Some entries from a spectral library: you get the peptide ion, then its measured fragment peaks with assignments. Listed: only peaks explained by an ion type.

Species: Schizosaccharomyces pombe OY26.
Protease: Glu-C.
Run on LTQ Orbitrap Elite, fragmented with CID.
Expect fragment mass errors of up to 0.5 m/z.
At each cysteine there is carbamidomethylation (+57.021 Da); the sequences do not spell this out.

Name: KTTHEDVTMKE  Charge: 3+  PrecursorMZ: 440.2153
722.3;229 <y6>,
712.3;303 <b6>,
607.2;453 <y5>,
595.8;916 <y10²⁺>,
577.5;999 <b10-H2O²⁺>,
545.2;768 <y9²⁺>,
509.2;219 <y4+i>,
508.2;569 <y4>,
494.7;437 <y8²⁺>,
468.1;286 <b4>,
456.8;248 <b8²⁺>,
407.2;370 <y3>,
356.8;495 <b6²⁺>,
276.1;355 <y2>,
147.9;306 <y1>
Conf.: very high